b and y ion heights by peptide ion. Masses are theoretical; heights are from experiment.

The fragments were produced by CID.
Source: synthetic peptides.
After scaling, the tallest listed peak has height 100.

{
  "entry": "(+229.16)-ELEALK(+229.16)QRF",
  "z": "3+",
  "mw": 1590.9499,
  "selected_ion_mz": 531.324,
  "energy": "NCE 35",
  "peaks": [[807.504, 2, "y4"], [785.461, 4, "b5"], [713.943, 8, "b8^2"], [672.377, 25, "b4"], [635.892, 37, "b7^2"], [617.379, 19, "y8^2"], [601.339, 50, "b3"], [571.863, 61, "b6^2"], [560.837, 5, "y7^2"], [496.316, 100, "y6^2"], [472.297, 10, "b2"], [460.798, 4, "y5^2"], [450.246, 3, "y3"], [404.256, 3, "y4^2"], [359.213, 12, "b1"], [322.187, 2, "y2"], [225.627, 1, "y3^2"], [166.086, 3, "y1"]]
}

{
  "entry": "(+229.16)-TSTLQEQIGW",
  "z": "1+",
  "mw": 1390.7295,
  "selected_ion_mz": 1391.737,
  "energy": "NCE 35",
  "peaks": [[1187.647, 43, "b9"], [1130.625, 92, "b8"], [1017.541, 100, "b7"], [889.483, 36, "b6"], [760.440, 24, "b5"], [632.382, 11, "b4"], [519.298, 6, "b3"], [418.250, 1, "b2"]]
}

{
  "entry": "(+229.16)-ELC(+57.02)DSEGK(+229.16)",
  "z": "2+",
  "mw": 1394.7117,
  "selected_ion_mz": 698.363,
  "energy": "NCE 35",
  "peaks": [[1037.513, 30, "y7"], [1020.451, 9, "b7"], [963.429, 25, "b6"], [924.429, 17, "y6"], [834.386, 5, "b5"], [764.399, 15, "y5"], [747.354, 100, "b4"], [649.372, 99, "y4"], [632.328, 10, "b3"], [562.340, 9, "y3"], [519.260, 3, "y7^2"], [472.297, 14, "b2"], [433.297, 40, "y2"], [376.276, 15, "y1"], [359.213, 21, "b1"]]
}

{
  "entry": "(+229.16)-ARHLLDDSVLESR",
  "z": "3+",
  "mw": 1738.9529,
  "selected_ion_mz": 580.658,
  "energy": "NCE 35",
  "peaks": [[1033.516, 3, "y9"], [920.432, 7, "y8"], [805.405, 26, "y7"], [783.428, 8, "b12^2"], [739.912, 100, "b11^2"], [707.451, 1, "b4"], [690.378, 30, "y6"], [675.391, 29, "b10^2"], [642.333, 3, "y11^2"], [618.849, 26, "b9^2"], [603.346, 4, "y5"], [594.367, 1, "b3"], [569.314, 14, "b8^2"], [525.798, 44, "b7^2"], [517.262, 5, "y9^2"], [504.278, 4, "y4"], [468.285, 51, "b6^2"], [460.720, 3, "y8^2"], [457.308, 4, "b2"], [410.771, 5, "b5^2"], [391.194, 1, "y3"], [354.229, 4, "b4^2"], [345.693, 5, "y6^2"], [297.687, 3, "b3^2"], [262.151, 33, "y2"], [175.119, 3, "y1"]]
}

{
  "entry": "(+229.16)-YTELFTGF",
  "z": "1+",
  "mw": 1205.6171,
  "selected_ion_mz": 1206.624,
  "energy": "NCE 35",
  "peaks": [[1041.545, 49, "b7"], [984.524, 76, "b6"], [883.476, 100, "b5"], [814.398, 2, "y7"], [736.408, 73, "b4"], [623.324, 53, "b3"], [494.281, 9, "b2"], [393.234, 8, "b1"]]
}

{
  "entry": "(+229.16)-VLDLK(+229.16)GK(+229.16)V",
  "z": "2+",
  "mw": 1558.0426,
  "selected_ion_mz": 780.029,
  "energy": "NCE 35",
  "peaks": [[1230.819, 28, "y7"], [1117.734, 24, "y6"], [1084.713, 5, "b6"], [1027.692, 18, "b5"], [1002.708, 81, "y5"], [889.624, 16, "y4"], [721.489, 81, "b7^2"], [670.434, 10, "b4"], [615.913, 37, "y7^2"], [559.371, 11, "y6^2"], [557.350, 86, "b3"], [542.860, 2, "b6^2"], [532.366, 24, "y3"], [514.349, 6, "b5^2"], [501.857, 100, "y5^2"], [475.344, 5, "y2"], [445.315, 4, "y4^2"], [442.323, 14, "b2"], [329.239, 17, "b1"]]
}

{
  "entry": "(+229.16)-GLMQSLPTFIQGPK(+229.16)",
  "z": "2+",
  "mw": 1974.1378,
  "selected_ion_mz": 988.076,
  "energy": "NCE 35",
  "peaks": [[1445.802, 3, "b11"], [1444.836, 4, "y11"], [1317.744, 4, "b10"], [1316.778, 3, "y10"], [1229.745, 4, "y9"], [1204.660, 1, "b9"], [1116.661, 21, "y8"], [956.544, 100, "b7"], [918.561, 1, "y6"], [859.491, 13, "b6"], [771.493, 1, "y5"], [746.407, 9, "b5"], [659.375, 5, "b4"], [658.409, 3, "y4"], [531.316, 4, "b3"], [530.350, 8, "y3"], [473.328, 3, "y2"], [400.276, 1, "b2"], [376.276, 6, "y1"]]
}

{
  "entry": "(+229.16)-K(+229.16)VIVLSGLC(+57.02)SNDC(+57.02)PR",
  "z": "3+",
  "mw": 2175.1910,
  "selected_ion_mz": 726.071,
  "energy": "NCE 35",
  "peaks": [[1589.777, 2, "y14"], [1490.709, 3, "y13"], [1377.625, 14, "y12"], [1278.557, 21, "y11"], [1268.871, 7, "b8"], [1165.472, 40, "y10"], [1155.786, 6, "b7"], [1098.765, 5, "b6"], [1078.440, 35, "y9"], [1021.419, 11, "y8"], [1011.733, 33, "b5"], [1001.547, 13, "b14^2"], [953.021, 17, "b13^2"], [908.335, 46, "y7"], [898.649, 14, "b4"], [873.005, 100, "b12^2"], [815.492, 10, "b11^2"], [799.581, 12, "b3"], [758.470, 8, "b10^2"], [748.304, 31, "y6"], [714.954, 10, "b9^2"], [689.316, 10, "y12^2"], [686.497, 11, "b2"], [661.272, 14, "y5"], [639.782, 3, "y11^2"], [634.939, 32, "b8^2"], [587.428, 6, "b1"], [583.240, 3, "y10^2"], [578.397, 58, "b7^2"], [549.886, 56, "b6^2"], [547.229, 10, "y4"], [539.724, 1, "y9^2"], [506.370, 78, "b5^2"], [454.671, 4, "y7^2"], [449.828, 66, "b4^2"], [432.202, 42, "y3"], [400.294, 85, "b3^2"], [343.752, 34, "b2^2"], [294.218, 13, "b1^2"], [274.118, 2, "y4^2"], [272.172, 6, "y2"]]
}

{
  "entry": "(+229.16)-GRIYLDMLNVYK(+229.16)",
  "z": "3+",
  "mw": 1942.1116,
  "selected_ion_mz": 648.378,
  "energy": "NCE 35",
  "peaks": [[1305.719, 2, "b9"], [1191.676, 3, "b8"], [1111.602, 2, "y7"], [1078.592, 3, "b7"], [996.575, 32, "y6"], [947.551, 4, "b6"], [865.534, 9, "y5"], [832.524, 3, "b5"], [784.429, 13, "b11^2"], [752.450, 25, "y4"], [750.920, 1, "y10^2"], [719.440, 2, "b4"], [702.897, 55, "b10^2"], [694.378, 6, "y9^2"], [653.363, 38, "b9^2"], [638.407, 28, "y3"], [612.847, 5, "y8^2"], [596.341, 36, "b8^2"], [556.377, 2, "b3"], [539.339, 77, "y2"], [474.279, 100, "b6^2"], [443.293, 2, "b2"], [433.271, 2, "y5^2"], [416.766, 4, "b5^2"], [376.729, 5, "y4^2"], [376.276, 26, "y1"], [360.224, 3, "b4^2"], [287.192, 1, "b1"]]
}

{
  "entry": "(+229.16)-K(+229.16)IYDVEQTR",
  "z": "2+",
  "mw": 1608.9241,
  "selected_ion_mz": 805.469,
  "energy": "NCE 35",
  "peaks": [[1435.820, 7, "b8"], [1334.772, 2, "b7"], [1206.714, 15, "b6"], [1077.671, 6, "b5"], [1023.511, 15, "y8"], [978.602, 96, "b4"], [910.427, 7, "y7"], [863.576, 4, "b3"], [747.363, 4, "y6"], [718.414, 7, "b8^2"], [700.512, 11, "b2"], [667.890, 13, "b7^2"], [632.336, 100, "y5"], [603.860, 11, "b6^2"], [587.428, 22, "b1"], [539.339, 4, "b5^2"], [533.268, 3, "y4"], [489.805, 17, "b4^2"], [404.225, 13, "y3"]]
}

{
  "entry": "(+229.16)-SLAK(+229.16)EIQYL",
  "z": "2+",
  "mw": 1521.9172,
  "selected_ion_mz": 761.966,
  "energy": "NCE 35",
  "peaks": [[1228.767, 2, "b7"], [1206.729, 3, "y8"], [1100.708, 6, "b6"], [1093.646, 4, "y7"], [1022.608, 4, "y6"], [987.624, 5, "b5"], [858.581, 2, "b4"], [696.419, 26, "b8^2"], [614.887, 100, "b7^2"], [550.858, 15, "b6^2"], [501.323, 3, "b3"], [494.316, 32, "b5^2"], [430.286, 5, "b2"], [429.794, 3, "b4^2"], [317.202, 3, "b1"]]
}